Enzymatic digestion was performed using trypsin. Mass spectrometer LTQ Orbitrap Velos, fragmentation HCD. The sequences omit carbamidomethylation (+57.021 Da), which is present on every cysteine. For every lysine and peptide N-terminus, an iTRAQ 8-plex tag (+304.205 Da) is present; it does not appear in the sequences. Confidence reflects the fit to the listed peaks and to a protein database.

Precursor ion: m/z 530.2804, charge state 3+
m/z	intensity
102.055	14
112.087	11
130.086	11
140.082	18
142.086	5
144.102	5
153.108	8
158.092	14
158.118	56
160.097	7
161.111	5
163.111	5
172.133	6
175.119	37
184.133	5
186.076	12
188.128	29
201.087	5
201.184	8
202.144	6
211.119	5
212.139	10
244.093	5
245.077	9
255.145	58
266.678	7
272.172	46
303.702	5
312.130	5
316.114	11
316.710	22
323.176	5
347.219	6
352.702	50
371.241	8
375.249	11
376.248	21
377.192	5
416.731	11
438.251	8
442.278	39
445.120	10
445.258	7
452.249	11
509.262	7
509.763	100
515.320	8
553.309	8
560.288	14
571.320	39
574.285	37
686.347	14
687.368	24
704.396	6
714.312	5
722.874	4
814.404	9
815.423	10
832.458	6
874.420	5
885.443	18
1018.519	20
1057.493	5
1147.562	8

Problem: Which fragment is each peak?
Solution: Imm-E at 102.055; Imm-R-NH3 at 112.087; y1-NH3 at 158.092; y1 at 175.119; int. EA at 201.087; int. GDA at 244.093; int. DE at 245.077; y2-NH3 at 255.145; b2^2 at 266.678; y2 at 272.172; int. ADE at 316.114; b4^2 at 352.702; y3 at 371.241; b1 at 376.248; b6^2 at 416.731; y4 at 442.278; b7^2 at 452.249; b8^2 at 509.763; b2-NH3 at 515.320; y5-H2O at 553.309; y5 at 571.320; b9^2 at 574.285; y6 at 686.347; b4-NH3 at 687.368; b4 at 704.396; y8 at 814.404; b6-NH3 at 815.423; b6 at 832.458; y9 at 885.443; b8 at 1018.519; y11 at 1057.493; b9 at 1147.562

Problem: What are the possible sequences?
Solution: {"ARGDAGADEAVPR": 0.99}

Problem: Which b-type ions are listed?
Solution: b1, b2, b4, b6, b7, b8 and b9.

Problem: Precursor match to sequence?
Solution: theoretical_mz=530.2830; error=-4.9 ppm.

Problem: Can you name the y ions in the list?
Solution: y1, y2, y3, y4, y5, y6, y8, y9 and y11.

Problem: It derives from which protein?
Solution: DOMON domain-containing protein FRRS1L (Frrs1l, D3ZE85, Rattus norvegicus), residues 46 to 58.